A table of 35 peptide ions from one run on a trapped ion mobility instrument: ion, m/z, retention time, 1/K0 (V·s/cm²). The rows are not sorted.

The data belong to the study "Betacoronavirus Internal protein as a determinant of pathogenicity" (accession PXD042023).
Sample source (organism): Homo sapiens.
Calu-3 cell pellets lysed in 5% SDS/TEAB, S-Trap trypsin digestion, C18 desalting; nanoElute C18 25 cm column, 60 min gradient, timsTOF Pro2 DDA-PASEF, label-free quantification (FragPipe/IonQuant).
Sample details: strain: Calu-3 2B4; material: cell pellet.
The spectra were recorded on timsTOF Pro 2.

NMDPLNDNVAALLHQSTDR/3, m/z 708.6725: 42.9 min, 1/K0 0.957
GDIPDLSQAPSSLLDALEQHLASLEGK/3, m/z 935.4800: 57.2 min, 1/K0 1.069
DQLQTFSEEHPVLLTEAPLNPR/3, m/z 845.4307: 43.9 min, 1/K0 0.978
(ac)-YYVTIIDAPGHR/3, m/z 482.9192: 30.9 min, 1/K0 0.808
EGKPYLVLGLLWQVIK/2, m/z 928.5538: 55.5 min, 1/K0 1.156
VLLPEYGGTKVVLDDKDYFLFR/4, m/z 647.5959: 46.9 min, 1/K0 0.930
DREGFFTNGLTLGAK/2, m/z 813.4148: 39.3 min, 1/K0 1.073
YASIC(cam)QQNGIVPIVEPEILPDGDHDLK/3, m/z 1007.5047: 46.4 min, 1/K0 1.127
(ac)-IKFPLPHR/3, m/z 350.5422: 22.5 min, 1/K0 0.698
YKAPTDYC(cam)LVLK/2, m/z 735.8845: 32.1 min, 1/K0 1.007
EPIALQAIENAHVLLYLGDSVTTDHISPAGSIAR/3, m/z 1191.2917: 53.2 min, 1/K0 1.276
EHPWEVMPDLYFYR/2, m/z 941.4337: 47.1 min, 1/K0 1.156
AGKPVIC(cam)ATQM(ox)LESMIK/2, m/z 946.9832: 39.7 min, 1/K0 1.163
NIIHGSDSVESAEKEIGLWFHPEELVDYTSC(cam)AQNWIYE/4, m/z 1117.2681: 54.6 min, 1/K0 1.060
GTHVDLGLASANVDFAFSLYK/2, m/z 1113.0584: 49.0 min, 1/K0 1.251
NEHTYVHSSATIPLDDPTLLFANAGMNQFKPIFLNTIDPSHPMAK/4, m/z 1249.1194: 51.7 min, 1/K0 1.297
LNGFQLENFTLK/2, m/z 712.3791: 44.6 min, 1/K0 0.997
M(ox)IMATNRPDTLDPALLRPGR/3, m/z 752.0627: 34.5 min, 1/K0 0.992
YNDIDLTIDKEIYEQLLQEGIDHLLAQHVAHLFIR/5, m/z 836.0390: 55.5 min, 1/K0 1.023
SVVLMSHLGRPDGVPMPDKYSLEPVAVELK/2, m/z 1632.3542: 43.7 min, 1/K0 1.522
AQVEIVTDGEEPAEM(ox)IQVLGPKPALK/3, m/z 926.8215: 41.2 min, 1/K0 1.138
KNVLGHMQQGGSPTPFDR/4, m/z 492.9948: 22.9 min, 1/K0 0.861
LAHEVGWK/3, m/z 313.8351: 14.8 min, 1/K0 0.703
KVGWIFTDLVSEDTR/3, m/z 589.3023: 45.5 min, 1/K0 0.821
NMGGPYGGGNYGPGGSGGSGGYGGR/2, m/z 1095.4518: 24.9 min, 1/K0 1.147
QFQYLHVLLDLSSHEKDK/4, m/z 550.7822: 41.8 min, 1/K0 0.798
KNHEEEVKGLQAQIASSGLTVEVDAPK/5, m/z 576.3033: 35.7 min, 1/K0 0.914
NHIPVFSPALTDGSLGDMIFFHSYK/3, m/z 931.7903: 50.3 min, 1/K0 1.196
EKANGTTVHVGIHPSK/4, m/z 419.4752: 11.2 min, 1/K0 0.758
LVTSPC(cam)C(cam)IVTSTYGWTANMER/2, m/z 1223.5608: 44.3 min, 1/K0 1.279
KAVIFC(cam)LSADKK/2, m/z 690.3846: 21.5 min, 1/K0 0.970
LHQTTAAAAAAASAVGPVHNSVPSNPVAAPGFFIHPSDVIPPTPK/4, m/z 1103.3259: 43.6 min, 1/K0 1.192
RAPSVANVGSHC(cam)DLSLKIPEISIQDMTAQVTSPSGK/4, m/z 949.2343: 44.4 min, 1/K0 1.073
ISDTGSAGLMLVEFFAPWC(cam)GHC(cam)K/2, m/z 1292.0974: 54.3 min, 1/K0 1.494
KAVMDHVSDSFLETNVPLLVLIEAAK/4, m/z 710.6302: 53.7 min, 1/K0 0.966